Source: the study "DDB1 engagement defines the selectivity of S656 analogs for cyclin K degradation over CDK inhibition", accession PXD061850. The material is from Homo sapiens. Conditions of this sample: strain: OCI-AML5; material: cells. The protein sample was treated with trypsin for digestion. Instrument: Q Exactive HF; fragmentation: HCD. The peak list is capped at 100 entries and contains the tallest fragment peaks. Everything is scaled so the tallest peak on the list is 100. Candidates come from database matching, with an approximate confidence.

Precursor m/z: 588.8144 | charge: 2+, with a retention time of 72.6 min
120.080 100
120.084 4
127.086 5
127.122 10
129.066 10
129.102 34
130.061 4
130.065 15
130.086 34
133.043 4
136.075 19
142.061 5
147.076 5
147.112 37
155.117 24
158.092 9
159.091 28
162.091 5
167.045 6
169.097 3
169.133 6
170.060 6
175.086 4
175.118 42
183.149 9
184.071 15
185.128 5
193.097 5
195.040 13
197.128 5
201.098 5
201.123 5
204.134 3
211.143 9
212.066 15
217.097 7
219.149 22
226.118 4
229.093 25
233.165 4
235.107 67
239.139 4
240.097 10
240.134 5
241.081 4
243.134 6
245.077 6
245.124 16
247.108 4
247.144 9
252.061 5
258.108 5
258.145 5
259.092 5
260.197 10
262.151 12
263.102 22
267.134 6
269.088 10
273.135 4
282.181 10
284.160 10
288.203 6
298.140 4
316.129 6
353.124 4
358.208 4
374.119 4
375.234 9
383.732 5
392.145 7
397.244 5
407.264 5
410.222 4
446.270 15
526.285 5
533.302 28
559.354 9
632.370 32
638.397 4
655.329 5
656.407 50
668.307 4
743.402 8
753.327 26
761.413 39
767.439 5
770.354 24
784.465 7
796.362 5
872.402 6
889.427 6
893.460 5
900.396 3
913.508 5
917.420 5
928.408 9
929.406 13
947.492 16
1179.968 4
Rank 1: [Delta:H(2)C(2)]-KELEEDFIK
How sure: 80%
Fragment matches: 120.08 is imm F | 127.12 is a1 | 129.10 is y1-H2O | 130.09 is y1-NH3 | 147.11 is y1 | 155.12 is b1 | 260.20 is y2 | 267.13 is b2-NH3 | 284.16 is b2 | 374.12 is EED internal | 392.15 is EDF internal | 397.24 is b3 | 407.26 is y3 | 526.29 is b4 | 655.33 is b5 | 753.33 is b6-NH3 | 770.35 is b6 | 889.43 is a7 | 893.46 is y7 | 900.40 is b7-NH3 | 917.42 is b7